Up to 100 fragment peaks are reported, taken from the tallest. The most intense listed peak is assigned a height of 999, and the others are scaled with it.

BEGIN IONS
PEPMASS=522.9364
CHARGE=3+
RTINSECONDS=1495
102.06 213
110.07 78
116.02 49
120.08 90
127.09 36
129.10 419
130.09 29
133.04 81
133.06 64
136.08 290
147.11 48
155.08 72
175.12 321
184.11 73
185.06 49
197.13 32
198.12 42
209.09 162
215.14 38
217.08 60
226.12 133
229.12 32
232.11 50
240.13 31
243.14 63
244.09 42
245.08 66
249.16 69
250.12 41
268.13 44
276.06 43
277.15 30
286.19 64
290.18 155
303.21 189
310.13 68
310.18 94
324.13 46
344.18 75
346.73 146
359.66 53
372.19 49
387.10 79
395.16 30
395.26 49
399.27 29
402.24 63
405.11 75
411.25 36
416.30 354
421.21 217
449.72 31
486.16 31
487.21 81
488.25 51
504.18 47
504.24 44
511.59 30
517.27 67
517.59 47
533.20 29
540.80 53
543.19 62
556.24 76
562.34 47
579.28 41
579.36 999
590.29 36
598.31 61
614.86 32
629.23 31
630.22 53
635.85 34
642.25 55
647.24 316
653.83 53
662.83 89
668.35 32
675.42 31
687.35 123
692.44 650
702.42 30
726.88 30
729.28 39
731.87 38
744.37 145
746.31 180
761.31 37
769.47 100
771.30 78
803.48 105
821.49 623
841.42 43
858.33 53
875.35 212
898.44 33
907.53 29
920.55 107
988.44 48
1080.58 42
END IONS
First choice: NKEDC(cam)VEIYIKR [99%]
PTMs: carbamidomethylation on C5; Precursor mass error: +0.1 ppm; Explained intensity: 66%; Cleavages seen: 11 of 11; Protein: L-selectin (SELL, P14151); Observed mass: 1565.787 Da; Stretches of unproven order: none
Identified fragments: [(175.12, "y(1)"), (303.21, "y(2)"), (416.30, "y(3)"), (579.36, "y(4)"), (290.18, "y(4)²⁺"), (692.44, "y(5)"), (346.73, "y(5)²⁺"), (821.49, "y(6)"), (411.25, "y(6)²⁺"), (920.55, "y(7)"), (1080.58, "y(8)"), (540.80, "y(8)²⁺"), (598.31, "y(9)²⁺"), (662.83, "y(10)²⁺"), (726.88, "y(11)²⁺"), (243.14, "b(2)"), (372.19, "b(3)"), (487.21, "b(4)"), (647.24, "b(5)"), (324.13, "b(5)²⁺"), (746.31, "b(6)"), (875.35, "b(7)"), (988.44, "b(8)"), (286.19, "y(2)-NH3"), (399.27, "y(3)-NH3"), (562.34, "y(4)-NH3"), (675.42, "y(5)-NH3"), (803.48, "y(6)-H2O"), (402.24, "y(6)-H2O²⁺"), (653.83, "y(10)-H2O²⁺"), (226.12, "b(2)-NH3"), (629.23, "b(5)-H2O"), (630.22, "b(5)-NH3"), (729.28, "b(6)-NH3"), (858.33, "b(7)-NH3"), (217.08, "internal ED-CO"), (229.12, "internal VE"), (245.08, "internal ED"), (249.16, "internal IY-CO"), (276.06, "internal DC(cam)"), (277.15, "internal IY"), (387.10, "internal EDC(cam)-H2O"), (405.11, "internal EDC(cam)"), (504.18, "internal EDC(cam)V"), (533.20, "internal KEDC(cam)"), (102.06, "imm(E)"), (133.04, "imm(C(cam))"), (136.08, "imm(Y)")]

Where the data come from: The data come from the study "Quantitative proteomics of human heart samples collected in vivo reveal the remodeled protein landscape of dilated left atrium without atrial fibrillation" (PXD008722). Sample origin: Homo sapiens. Conditions of this sample: material: right atrium biopsy; clinical group: mitral valve regurgitation; fraction: 1. Protein digestion was performed with trypsin. Instrument used: Q Exactive. Fragmentation used: HCD.